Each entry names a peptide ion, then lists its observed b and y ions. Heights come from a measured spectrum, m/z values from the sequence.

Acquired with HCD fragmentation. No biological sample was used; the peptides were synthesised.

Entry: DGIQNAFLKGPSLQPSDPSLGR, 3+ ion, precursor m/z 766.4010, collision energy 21
286.140:13.11 = b3
414.198:8.20 = b4
414.714:34.42 = y8++
478.743:4.92 = y9++
528.241:4.92 = b5
529.309:21.31 = y5
599.278:11.47 = b6
614.820:3.28 = b12++
644.336:3.28 = y6
655.839:8.20 = y13++
671.362:21.31 = b13++
719.886:13.11 = y14++
731.368:4.92 = y7
735.391:39.36 = b14++
746.347:8.20 = b7
776.428:14.76 = y15++
783.917:9.84 = b15++
828.421:100.00 = y8
849.962:27.88 = y16++
859.431:9.84 = b8
884.947:3.28 = b17++
885.481:18.03 = y17++
942.502:32.79 = y18++
956.480:9.84 = y9
987.526:3.28 = b9
1006.532:18.03 = y19++
1044.547:3.28 = b10
1228.632:3.28 = b12
1341.716:6.56 = b13
1469.775:8.20 = b14

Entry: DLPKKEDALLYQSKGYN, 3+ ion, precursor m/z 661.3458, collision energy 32
133.061:53.47 = y1
229.118:52.34 = b2
296.124:6.98 = y2
348.669:4.65 = y6++
353.146:4.65 = y3
356.205:4.65 = b6++
413.719:5.81 = b7++
430.201:25.59 = y7++
481.241:36.04 = y4
486.743:4.65 = y8++
505.779:5.81 = b9++
562.322:5.81 = b10++
568.273:100.00 = y5
643.853:3.49 = b11++
696.331:58.15 = y6
707.882:2.33 = b12++
711.404:5.81 = b6
764.886:2.33 = y13++
826.430:6.98 = b7
843.957:3.49 = b15++
859.394:91.85 = y7
877.460:17.44 = y15++
897.468:8.14 = b8
925.488:4.65 = b16++
972.479:24.41 = y8
1010.552:18.60 = b9
1085.563:2.33 = y9
1123.636:6.98 = b10

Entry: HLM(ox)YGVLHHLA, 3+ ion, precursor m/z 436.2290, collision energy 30
199.596:7.00 = b3++
203.139:27.00 = y2
251.150:100.00 = b2
295.674:31.01 = y5++
309.639:33.01 = b5++
340.198:83.98 = y3
398.186:73.00 = b3
477.257:58.98 = y4
484.245:15.00 = b8++
552.774:18.01 = b9++
561.249:33.01 = b4
590.341:37.01 = y5
618.270:66.99 = b5
717.339:32.01 = b6
746.431:14.00 = y7
830.423:18.01 = b7
967.482:29.00 = b8

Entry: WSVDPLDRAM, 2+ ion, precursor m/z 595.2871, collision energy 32
150.058:2.00 = y1
274.119:11.00 = b2
351.684:8.00 = y6++
377.197:10.00 = y3
488.214:3.00 = b4
492.223:5.00 = y4
605.308:6.00 = y5
702.360:100.00 = y6
817.387:24.00 = y7
916.456:18.99 = y8
1003.488:20.00 = y9

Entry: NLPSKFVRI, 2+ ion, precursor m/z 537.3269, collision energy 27
228.134:13.00 = b2
288.203:1.00 = y2
325.187:2.00 = b3
331.721:1.00 = y5++
375.237:1.00 = y6++
387.271:1.00 = y3
423.763:100.00 = y7++
471.780:2.00 = b8++
480.305:6.00 = y8++
534.340:6.00 = y4
662.435:4.00 = y5
749.467:7.00 = y6
846.520:70.02 = y7

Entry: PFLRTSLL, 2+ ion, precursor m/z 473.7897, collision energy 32
132.102:17.00 = y1
245.128:12.00 = b2
245.186:5.00 = y2
257.660:2.00 = b4++
308.184:2.00 = b5++
351.700:18.01 = b6++
358.213:2.00 = b3
408.242:3.00 = b7++
514.314:4.00 = b4
589.367:13.00 = y5
615.361:3.00 = b5
702.451:64.99 = y6
815.477:21.00 = b7
849.519:100.00 = y7

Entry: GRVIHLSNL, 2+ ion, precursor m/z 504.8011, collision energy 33
132.102:3.00 = y1
214.130:4.00 = b2
246.145:13.00 = y2
282.174:68.99 = b5++
313.198:4.00 = b3
333.177:6.00 = y3
338.716:35.01 = b6++
382.232:47.00 = b7++
426.282:23.00 = b4
439.254:26.00 = b8++
446.261:2.00 = y4
563.341:100.00 = b5
583.320:5.00 = y5
676.425:24.00 = b6
763.457:11.00 = b7
795.472:1.00 = y7
877.500:4.00 = b8

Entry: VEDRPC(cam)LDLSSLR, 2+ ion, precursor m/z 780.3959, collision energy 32
175.119:26.00 = y1
229.118:7.00 = b2
288.203:2.00 = y2
344.145:2.00 = b3
375.235:2.00 = y3
462.267:5.00 = y4
500.246:20.00 = b4
530.776:12.00 = y9++
575.351:75.98 = y5
608.827:64.01 = y10++
636.798:1.00 = b11++
666.340:100.00 = y11++
690.378:6.00 = y6
757.330:6.00 = b6
803.462:5.00 = y7
870.414:2.00 = b7
963.493:3.00 = y8
985.441:60.99 = b8
1060.546:43.99 = y9
1098.525:5.00 = b9
1185.557:7.00 = b10
1272.589:7.00 = b11